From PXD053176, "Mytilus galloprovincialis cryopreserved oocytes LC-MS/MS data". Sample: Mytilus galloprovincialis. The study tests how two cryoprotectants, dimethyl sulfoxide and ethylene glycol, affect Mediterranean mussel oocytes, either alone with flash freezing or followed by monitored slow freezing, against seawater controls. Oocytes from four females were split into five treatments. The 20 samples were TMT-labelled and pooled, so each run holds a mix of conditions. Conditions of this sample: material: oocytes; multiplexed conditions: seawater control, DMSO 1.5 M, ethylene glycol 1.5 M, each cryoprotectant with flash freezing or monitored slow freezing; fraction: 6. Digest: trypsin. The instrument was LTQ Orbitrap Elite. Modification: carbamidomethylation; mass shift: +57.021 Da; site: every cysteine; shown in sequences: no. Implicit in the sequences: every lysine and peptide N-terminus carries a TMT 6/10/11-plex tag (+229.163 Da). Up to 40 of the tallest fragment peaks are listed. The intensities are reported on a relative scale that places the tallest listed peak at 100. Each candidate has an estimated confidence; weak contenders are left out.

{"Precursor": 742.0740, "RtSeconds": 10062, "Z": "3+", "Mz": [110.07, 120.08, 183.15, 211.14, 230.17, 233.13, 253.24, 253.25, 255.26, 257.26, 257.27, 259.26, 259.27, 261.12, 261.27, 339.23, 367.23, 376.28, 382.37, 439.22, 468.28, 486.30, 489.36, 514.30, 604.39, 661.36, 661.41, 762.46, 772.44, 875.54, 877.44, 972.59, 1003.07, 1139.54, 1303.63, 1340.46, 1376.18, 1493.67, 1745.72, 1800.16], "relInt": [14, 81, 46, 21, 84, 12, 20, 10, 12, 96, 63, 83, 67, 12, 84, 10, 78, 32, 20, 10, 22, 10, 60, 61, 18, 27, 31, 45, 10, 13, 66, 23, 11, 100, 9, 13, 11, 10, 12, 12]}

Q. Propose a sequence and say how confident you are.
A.
1) HFFTDFDLPLTGDLK (secure)

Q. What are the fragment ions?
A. 1139.54 -> b7, 230.17 -> whole tag, 120.08 -> F immonium, 367.23 -> b1, 877.44 -> b5, 514.30 -> b2, 489.36 -> y2, 183.15 -> internal LP-CO, 762.46 -> y5, 376.28 -> y1, 661.41 -> y4, 661.36 -> b3, 972.59 -> y7, 211.14 -> internal LP, 604.39 -> y3, 110.07 -> H immonium, 875.54 -> y6, 486.30 -> a2, 339.23 -> a1, 439.22 -> b5(2+)